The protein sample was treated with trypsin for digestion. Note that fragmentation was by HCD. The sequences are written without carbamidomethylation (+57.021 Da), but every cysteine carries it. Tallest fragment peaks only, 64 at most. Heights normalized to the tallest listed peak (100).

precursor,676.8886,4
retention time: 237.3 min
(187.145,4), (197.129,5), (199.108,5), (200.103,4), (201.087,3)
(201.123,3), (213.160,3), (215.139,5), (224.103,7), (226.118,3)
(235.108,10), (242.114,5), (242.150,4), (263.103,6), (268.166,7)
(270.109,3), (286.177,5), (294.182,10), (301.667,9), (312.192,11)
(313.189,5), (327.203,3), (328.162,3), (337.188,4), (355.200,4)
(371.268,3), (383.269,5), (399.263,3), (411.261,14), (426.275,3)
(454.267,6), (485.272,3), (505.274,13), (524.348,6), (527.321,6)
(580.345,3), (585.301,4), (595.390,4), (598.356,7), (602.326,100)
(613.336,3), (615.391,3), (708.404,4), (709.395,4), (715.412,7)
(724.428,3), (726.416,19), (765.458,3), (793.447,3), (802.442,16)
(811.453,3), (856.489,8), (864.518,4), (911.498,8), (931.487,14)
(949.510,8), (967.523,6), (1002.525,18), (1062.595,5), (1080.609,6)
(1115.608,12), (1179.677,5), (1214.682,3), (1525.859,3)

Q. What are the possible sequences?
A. LTALQAQPGSIVPTLVLAESLPGATTR (0.99)

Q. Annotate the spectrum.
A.
  602.326 y6
  726.416 b7
  1002.525 y10
  802.442 y8
  411.261 int(IVPT)
  931.487 y9
  505.274 y5
  1115.608 y11
  312.192 int(PTL)
  294.182 int(PTL-H2O)
  301.667 y6^2
  949.510 b10-H2O
  268.166 b3-H2O
  224.103 int(PGS-H2O)
  715.412 y7
  598.356 b6
  527.321 b5
  524.348 int(PTLVL)
  454.267 int(PGSIV)
  967.523 b10
  1080.609 b11
  1179.677 b12
  242.114 int(PGS)
  199.108 int(PT)
  197.129 b2-H2O
  313.189 int(ALQ)
  215.139 b2
  286.177 b3
  1062.595 b11-H2O
  708.404 b7-H2O
  709.395 b7-NH3
  355.200 int(PGSI)
  585.301 y6-NH3
  242.150 int(LQ)
  200.103 int(QA)
  187.145 a2
  1214.682 y12
  226.118 int(QP)
  399.263 b4
  1525.859 y15
  213.160 int(IV)
  328.162 int(QAQ)
  201.087 int(AE)
  201.123 int(SI)
  371.268 a4
  580.345 b6-H2O

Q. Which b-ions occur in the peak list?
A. b2, b3, b4, b5, b6, b7, b10, b11 and b12.